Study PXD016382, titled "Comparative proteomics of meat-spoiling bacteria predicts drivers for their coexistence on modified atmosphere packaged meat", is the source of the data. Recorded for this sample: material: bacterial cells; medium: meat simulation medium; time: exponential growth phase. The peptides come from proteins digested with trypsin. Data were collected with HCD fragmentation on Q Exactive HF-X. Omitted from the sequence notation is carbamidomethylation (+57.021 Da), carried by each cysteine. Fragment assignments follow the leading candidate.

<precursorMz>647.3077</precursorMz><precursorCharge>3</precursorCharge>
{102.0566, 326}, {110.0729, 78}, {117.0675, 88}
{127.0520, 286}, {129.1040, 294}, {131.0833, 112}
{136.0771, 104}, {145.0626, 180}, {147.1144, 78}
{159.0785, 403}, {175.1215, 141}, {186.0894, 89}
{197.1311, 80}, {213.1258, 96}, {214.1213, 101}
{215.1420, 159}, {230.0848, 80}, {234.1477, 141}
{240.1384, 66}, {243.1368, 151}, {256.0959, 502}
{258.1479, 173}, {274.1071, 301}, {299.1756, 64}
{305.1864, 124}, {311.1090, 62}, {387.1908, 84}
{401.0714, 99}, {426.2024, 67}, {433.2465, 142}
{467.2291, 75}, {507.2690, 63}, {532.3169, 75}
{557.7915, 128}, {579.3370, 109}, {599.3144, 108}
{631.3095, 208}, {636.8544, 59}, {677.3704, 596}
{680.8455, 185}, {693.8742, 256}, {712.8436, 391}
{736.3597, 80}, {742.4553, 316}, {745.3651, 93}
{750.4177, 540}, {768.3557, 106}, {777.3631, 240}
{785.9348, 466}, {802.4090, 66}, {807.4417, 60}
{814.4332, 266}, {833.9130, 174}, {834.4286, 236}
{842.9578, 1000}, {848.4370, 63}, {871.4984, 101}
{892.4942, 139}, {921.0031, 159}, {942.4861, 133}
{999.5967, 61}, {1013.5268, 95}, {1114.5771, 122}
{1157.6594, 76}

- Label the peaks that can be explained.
  102.06	imm. E
110.07	imm. H
117.07	a2
127.05	b2-H2O
136.08	imm. Y
145.06	b2
175.12	y1
256.10	b3-H2O
274.11	b3
387.19	b4
467.23	y3
507.27	y8++
557.79	y9++
599.31	y10-CH4SO++
631.31	y10++
677.37	y5
680.85	y11-CH4SO++
712.84	y11++
745.37	y12-CH4SO++
768.36	y12-H2O++
777.36	y12++
814.43	y6
833.91	y13++
942.49	y7
1013.53	y8
1114.58	y9

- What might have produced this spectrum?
  GSELEYM[+15.9949]TAQHPLYER
How sure: confident

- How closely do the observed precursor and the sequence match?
  The theoretical value, m/z 647.3000, yields a relative error of +11.9 ppm.